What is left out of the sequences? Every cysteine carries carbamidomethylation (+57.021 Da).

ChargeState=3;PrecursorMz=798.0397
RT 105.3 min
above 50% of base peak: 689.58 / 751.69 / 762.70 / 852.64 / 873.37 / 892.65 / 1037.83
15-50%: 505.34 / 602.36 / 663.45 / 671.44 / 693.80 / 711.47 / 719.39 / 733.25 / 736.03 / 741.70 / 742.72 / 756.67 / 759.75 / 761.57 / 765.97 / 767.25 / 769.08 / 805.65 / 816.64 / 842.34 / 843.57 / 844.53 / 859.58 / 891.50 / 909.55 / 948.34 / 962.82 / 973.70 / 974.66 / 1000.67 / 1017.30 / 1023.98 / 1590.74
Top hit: TGGLDFGGWSYDYNGIGTVLDGK
How sure: probable
Modifications: none; Elemental formula: C108H154N26O36; Monoisotopic mass: 2391.1019 Da; Explained intensity: 37%; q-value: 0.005; Source protein: Lipoprotein (mhp502, Q600F3); Residues: 703-725; Measured neutral mass: 2391.097 Da; Order not shown by the fragments: T1-G7, G8-W9, S10-Y13, G17-L20, D21-K23
Fragment matches:
y7: 689.58
y14^2+: 751.69
b14^2+: 767.25
b16-18^2+: 843.57
b16^2+: 852.64
y9: 859.58
y16^2+: 873.37
b9: 891.50
y10: 973.70
b20^2+: 1037.83
b15: 1590.74

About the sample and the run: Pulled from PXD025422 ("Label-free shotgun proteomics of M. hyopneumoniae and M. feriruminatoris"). Species listed for the study: Mesomycoplasma hyopneumoniae 232 and Mycoplasma feriruminatoris. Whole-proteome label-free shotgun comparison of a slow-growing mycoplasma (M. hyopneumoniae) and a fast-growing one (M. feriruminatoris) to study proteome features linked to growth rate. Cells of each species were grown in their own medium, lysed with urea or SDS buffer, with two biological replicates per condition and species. Recorded for this sample: strain: 232; material: cells; medium: Hayflick medium without glucose with 0.5% sodium pyruvate; time: 48 h growth. The protein sample was treated with trypsin for digestion. Fragmentation by CID; spectra measured on LTQ Orbitrap Velos. Fragment m/z values are accurate only to about 0.5.